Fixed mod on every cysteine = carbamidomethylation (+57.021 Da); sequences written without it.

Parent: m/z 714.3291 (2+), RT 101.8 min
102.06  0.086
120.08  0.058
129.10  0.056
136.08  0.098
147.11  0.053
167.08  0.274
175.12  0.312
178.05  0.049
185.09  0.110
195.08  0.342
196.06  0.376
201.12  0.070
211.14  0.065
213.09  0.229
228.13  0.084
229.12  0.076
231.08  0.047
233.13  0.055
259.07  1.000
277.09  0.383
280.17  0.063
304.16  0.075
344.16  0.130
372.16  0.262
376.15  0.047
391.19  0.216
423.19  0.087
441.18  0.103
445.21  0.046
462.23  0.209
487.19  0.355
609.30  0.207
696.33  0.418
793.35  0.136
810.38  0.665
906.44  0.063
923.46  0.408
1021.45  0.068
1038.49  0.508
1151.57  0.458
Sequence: EM(+15.99)LDLNSFASER, probability 0.99
Formula: C59H94N16O23S
Explained intensity: 76%
Cleavages seen: 10 of 11
Protein match: PAT complex subunit CCDC47 (ccdc-47, Q23382)
Residues: 244-255
Species: Caenorhabditis elegans
Neutral mass: 1426.644 Da
Stretches of unproven order: E1-M2
Assigned peaks: b2-H2O at 259.07, y7 at 810.38, y9 at 1038.49, y10 at 1151.57, y6 at 696.33, y8 at 923.46, b2 at 277.09, b4-H2O at 487.19, y1 at 175.12, b3-H2O at 372.16, b2-CH4SO at 213.09, y3 at 391.19, y4 at 462.23, y5 at 609.30, y7-NH3 at 793.35, a1 at 102.06, internal-LN at 228.13, internal-LD at 229.12, y2 at 304.16, internal-LD-CO at 201.12, y8-NH3 at 906.44, imm(F) at 120.08, internal-M(+15.99)LD at 376.15, y4-NH3 at 445.21

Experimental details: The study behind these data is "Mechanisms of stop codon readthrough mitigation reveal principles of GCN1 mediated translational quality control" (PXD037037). The study's record names Caenorhabditis elegans and Homo sapiens. The proteins were cleaved with trypsin. Acquisition: HCD on Q Exactive HF.